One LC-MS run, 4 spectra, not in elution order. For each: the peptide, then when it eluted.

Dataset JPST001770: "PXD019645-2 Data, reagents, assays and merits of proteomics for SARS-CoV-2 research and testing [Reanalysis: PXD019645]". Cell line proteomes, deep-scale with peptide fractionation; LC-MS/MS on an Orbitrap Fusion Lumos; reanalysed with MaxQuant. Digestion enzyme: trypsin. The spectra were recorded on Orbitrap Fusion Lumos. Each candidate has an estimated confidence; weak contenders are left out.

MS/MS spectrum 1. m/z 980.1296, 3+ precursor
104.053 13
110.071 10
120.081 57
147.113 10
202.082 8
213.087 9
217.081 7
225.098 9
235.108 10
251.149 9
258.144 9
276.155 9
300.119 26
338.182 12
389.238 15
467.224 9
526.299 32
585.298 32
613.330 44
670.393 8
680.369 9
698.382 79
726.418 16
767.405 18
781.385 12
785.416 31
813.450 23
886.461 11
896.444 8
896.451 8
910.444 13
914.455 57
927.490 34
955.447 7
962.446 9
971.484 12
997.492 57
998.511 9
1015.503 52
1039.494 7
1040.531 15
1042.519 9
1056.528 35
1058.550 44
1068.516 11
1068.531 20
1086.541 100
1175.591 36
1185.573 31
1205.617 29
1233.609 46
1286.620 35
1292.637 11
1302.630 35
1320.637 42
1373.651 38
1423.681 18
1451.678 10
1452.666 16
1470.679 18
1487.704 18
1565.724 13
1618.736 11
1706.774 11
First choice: ERDALLSETAFSMNSTEENSLSHLEK
ID confidence: 0.99
Peak assignments:
104.053 13 imm(M)
110.071 10 imm(H)
120.081 57 imm(F)
147.113 10 y1
202.082 8 int NS
213.087 9 ?
217.081 7 int SE
225.098 9 int SH
235.108 10 int FS
251.149 9 int HL
258.144 9 y2-18
276.155 9 y2
300.119 26 ?
338.182 12 int LSH
389.238 15 y3
467.224 9 int SHLE
526.299 32 y4
585.298 32 b5
613.330 44 y5
670.393 8 ?
680.369 9 b6-18
698.382 79 b6
726.418 16 y6
767.405 18 b7-18
781.385 12 ?
785.416 31 b7
813.450 23 y7
886.461 11 a8
896.444 8 b8-18
896.451 8 ?
910.444 13 ?
914.455 57 b8
927.490 34 y8
955.447 7 ?
962.446 9 y17(2+)
971.484 12 ?
997.492 57 b9-18
998.511 9 ?
1015.503 52 b9
1039.494 7 ?
1040.531 15 ?
1042.519 9 ?
1056.528 35 y9
1058.550 44 a10
1068.516 11 ?
1068.531 20 b10-18
1086.541 100 b10
1175.591 36 ?
1185.573 31 y10
1205.617 29 a11
1233.609 46 b11
1286.620 35 y11
1292.637 11 ?
1302.630 35 b12-18
1320.637 42 b12
1373.651 38 y12
1423.681 18 a13
1451.678 10 b13
1452.666 16 ?
1470.679 18 y13-17
1487.704 18 y13
1565.724 13 b14
1618.736 11 y14
1706.774 11 ?
Elution time: 11.9 minutes

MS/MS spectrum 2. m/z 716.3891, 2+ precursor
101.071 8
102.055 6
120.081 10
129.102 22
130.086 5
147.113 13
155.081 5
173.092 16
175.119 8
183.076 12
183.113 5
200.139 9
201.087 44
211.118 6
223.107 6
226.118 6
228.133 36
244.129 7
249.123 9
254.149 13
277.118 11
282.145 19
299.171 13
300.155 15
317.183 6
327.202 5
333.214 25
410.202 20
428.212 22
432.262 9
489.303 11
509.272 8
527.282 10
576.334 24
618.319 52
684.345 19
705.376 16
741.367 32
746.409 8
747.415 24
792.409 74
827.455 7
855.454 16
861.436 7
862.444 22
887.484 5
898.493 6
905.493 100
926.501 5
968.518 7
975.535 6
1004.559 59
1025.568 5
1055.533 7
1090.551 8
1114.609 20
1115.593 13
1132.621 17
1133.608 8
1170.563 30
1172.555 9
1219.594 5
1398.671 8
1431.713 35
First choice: EAVQVLSESGVSVK
ID confidence: 0.99
Peak assignments:
101.071 8 imm(Q)
102.055 6 a1
120.081 10 ?
129.102 22 y1-18
130.086 5 y1-17
147.113 13 y1
155.081 5 ?
173.092 16 a2
175.119 8 ?
183.076 12 b2-18
183.113 5 ?
200.139 9 int VQ-28
201.087 44 b2
211.118 6 ?
223.107 6 ?
226.118 6 int SGV-18
228.133 36 int VQ
244.129 7 int SGV
249.123 9 ?
254.149 13 ?
277.118 11 ?
282.145 19 b3-18
299.171 13 int AVQ
300.155 15 b3
317.183 6 ?
327.202 5 int VQV
333.214 25 y3
410.202 20 b4-18
428.212 22 b4
432.262 9 ?
489.303 11 y5
509.272 8 b5-18
527.282 10 b5
576.334 24 y6
618.319 52 ?
684.345 19 ?
705.376 16 y7
741.367 32 ?
746.409 8 ?
747.415 24 ?
792.409 74 y8
827.455 7 ?
855.454 16 ?
861.436 7 ?
862.444 22 ?
887.484 5 y9-18
898.493 6 ?
905.493 100 y9
926.501 5 ?
968.518 7 ?
975.535 6 ?
1004.559 59 y10
1025.568 5 ?
1055.533 7 ?
1090.551 8 ?
1114.609 20 y11-18
1115.593 13 y11-17
1132.621 17 y11
1133.608 8 ?
1170.563 30 ?
1172.555 9 ?
1219.594 5 ?
1398.671 8 ?
1431.713 35 ?
Elution time: 9.8 minutes

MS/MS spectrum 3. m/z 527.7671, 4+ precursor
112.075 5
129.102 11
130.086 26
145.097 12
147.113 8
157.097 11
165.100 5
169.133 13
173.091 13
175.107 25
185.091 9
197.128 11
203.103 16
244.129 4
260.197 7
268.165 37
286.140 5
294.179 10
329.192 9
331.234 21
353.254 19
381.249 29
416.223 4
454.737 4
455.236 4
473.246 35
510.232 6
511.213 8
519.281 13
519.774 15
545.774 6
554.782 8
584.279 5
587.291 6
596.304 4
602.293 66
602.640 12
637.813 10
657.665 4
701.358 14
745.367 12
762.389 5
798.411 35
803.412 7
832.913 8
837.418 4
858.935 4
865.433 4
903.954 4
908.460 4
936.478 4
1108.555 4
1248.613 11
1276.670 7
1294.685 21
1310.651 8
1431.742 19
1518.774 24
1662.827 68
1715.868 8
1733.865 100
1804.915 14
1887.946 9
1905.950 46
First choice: TTTAAGSSHSRPGVPVEGSPGR
ID confidence: 0.99
Peak assignments:
112.075 5 ?
129.102 11 int GV-28
130.086 26 ?
145.097 12 int TA-28
147.113 8 ?
157.097 11 int GV
165.100 5 y3(2+)
169.133 13 int VP-28
173.091 13 int TA
175.107 25 a2
185.091 9 b2-18
197.128 11 int VP
203.103 16 b2
244.129 4 int TAA
260.197 7 ?
268.165 37 ?
286.140 5 b3-18
294.179 10 ?
329.192 9 y3
331.234 21 ?
353.254 19 ?
381.249 29 ?
416.223 4 y4
454.737 4 ?
455.236 4 y5-18
473.246 35 y5
510.232 6 ?
511.213 8 ?
519.281 13 ?
519.774 15 ?
545.774 6 ?
554.782 8 ?
584.279 5 y6-18
587.291 6 ?
596.304 4 ?
602.293 66 y6
602.640 12 ?
637.813 10 ?
657.665 4 ?
701.358 14 y7
745.367 12 b16-17(2+)
762.389 5 ?
798.411 35 y8
803.412 7 y16(2+)
832.913 8 ?
837.418 4 ?
858.935 4 ?
865.433 4 ?
903.954 4 ?
908.460 4 ?
936.478 4 ?
1108.555 4 ?
1248.613 11 ?
1276.670 7 y13-18
1294.685 21 y13
1310.651 8 b14
1431.742 19 y14
1518.774 24 y15
1662.827 68 y17
1715.868 8 y18-18
1733.865 100 y18
1804.915 14 y19
1887.946 9 y20-18
1905.950 46 y20
Elution time: 4.3 minutes

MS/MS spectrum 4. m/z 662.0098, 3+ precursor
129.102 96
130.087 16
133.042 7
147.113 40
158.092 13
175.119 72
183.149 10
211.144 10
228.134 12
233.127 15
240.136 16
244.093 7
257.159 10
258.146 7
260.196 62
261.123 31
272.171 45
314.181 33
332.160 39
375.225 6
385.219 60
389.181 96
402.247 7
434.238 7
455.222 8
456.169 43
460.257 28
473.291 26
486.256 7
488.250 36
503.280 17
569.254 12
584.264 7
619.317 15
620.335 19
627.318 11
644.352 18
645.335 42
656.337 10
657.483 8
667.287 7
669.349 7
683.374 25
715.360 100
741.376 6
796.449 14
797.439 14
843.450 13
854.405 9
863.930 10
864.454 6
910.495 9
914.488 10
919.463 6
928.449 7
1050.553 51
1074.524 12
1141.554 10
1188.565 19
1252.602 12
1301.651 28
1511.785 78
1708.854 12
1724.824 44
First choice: KENTPLLNC[Carbamidomethyl]AKPDQDIK
ID confidence: 0.99
Peak assignments:
129.102 96 y1-18
130.087 16 y1-17
133.042 7 imm(C(cam))
147.113 40 y1
158.092 13 ?
175.119 72 ?
183.149 10 ?
211.144 10 ?
228.134 12 ?
233.127 15 ?
240.136 16 b2-18
244.093 7 ?
257.159 10 ?
258.146 7 b2
260.196 62 y2
261.123 31 ?
272.171 45 ?
314.181 33 ?
332.160 39 ?
375.225 6 y3
385.219 60 ?
389.181 96 ?
402.247 7 ?
434.238 7 ?
455.222 8 b4-18
456.169 43 int PDQD
460.257 28 ?
473.291 26 ?
486.256 7 y4-17
488.250 36 ?
503.280 17 y4
569.254 12 int PDQDI
584.264 7 ?
619.317 15 ?
620.335 19 ?
627.318 11 ?
644.352 18 ?
645.335 42 ?
656.337 10 p-17(3+)
657.483 8 ?
667.287 7 ?
669.349 7 ?
683.374 25 b6
715.360 100 y6
741.376 6 b13(2+)
796.449 14 b7
797.439 14 ?
843.450 13 y7
854.405 9 b15-17(2+)
863.930 10 y15(2+)
864.454 6 ?
910.495 9 b8
914.488 10 y8
919.463 6 b16(2+)
928.449 7 y16(2+)
1050.553 51 ?
1074.524 12 y9
1141.554 10 b10
1188.565 19 y10
1252.602 12 ?
1301.651 28 y11
1511.785 78 y13
1708.854 12 y15-18
1724.824 44 b15
Elution time: 6.5 minutes